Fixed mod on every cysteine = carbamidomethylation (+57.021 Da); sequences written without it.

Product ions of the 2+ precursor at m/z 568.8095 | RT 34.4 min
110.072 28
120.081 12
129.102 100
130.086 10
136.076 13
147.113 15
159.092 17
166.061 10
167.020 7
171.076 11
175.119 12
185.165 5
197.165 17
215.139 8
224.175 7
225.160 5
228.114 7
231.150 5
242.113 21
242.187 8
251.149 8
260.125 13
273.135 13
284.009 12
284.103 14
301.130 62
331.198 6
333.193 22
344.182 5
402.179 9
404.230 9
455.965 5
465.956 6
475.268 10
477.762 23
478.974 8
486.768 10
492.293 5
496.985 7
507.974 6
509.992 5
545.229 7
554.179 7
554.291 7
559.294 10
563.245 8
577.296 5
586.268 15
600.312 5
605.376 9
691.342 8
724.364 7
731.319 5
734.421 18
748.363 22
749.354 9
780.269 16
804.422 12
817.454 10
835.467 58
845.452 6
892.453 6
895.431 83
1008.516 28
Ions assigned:
- 147.113: y1+ +K
- 333.193: y2+ +W
- 404.230: y3+ +A
- 475.268: y4+ +A
- 691.342: y6+ +SE
- 748.363: y7+ +G
- 895.431: y8+ +F
- 1008.516: y9+ +I
- 242.187: b2+ +KI
- 804.422: b8+
- 129.102: y1-H2O+
- 130.086: y1-NH3+
- 224.175: b2-H2O+
- 225.160: b2-NH3+
- 120.081: imm F
- 159.092: imm W
Interpretation: KIFGSEAAWK
ID confidence: very high
Alternatives: none found
Chemical formula: C54H81N13O14; Cleavages seen: 8 of 9; Protein match: Very long-chain specific acyl-CoA dehydrogenase, mitochondrial (ACADVL, P49748); Organism: Homo sapiens; Measured neutral mass: 1135.604 Da

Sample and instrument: The specimen is from Homo sapiens. The technique used to fragment the peptides was HCD.